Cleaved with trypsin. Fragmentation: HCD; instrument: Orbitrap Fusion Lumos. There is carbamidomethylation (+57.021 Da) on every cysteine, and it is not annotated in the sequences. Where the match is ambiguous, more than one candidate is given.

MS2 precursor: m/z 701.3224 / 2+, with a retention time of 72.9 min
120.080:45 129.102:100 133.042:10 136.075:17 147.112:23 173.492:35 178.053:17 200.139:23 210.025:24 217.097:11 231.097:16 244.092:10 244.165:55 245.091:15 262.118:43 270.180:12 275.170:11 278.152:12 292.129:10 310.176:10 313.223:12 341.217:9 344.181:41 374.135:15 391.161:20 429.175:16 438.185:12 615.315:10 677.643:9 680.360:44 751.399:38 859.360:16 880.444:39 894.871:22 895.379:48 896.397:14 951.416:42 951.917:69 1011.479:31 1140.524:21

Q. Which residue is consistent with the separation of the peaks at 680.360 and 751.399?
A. The gap is 71.039, which matches alanine (A), residue mass 71.037.

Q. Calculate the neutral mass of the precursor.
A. M = (m/z − 1.00728) × 2 = 1400.630 Da.

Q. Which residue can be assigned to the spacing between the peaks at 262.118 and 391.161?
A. Observed difference: 129.043. Matching residue: glutamate (E). Residue mass: 129.043.

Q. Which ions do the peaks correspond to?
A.
147.112: y1
310.176: y2
680.360: y6
751.399: y7
880.444: y8
1011.479: y9
1140.524: y10
262.118: b2
391.161: b3
129.102: y1-H2O
245.091: b2-NH3
374.135: b3-NH3
120.080: Imm-F
136.075: Imm-Y

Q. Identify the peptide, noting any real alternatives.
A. FNEMEAPTTAYK
Match probability: 0.99

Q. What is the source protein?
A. Hematopoietic lineage cell-specific protein (Hcls1, P49710), residues 212 to 223.

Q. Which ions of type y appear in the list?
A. y1, y2, y6, y7, y8, y9 and y10.

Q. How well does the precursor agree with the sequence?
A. The error is +1.4 ppm relative to the theoretical m/z of 701.3214.

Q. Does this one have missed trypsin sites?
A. Missed cleavages: none.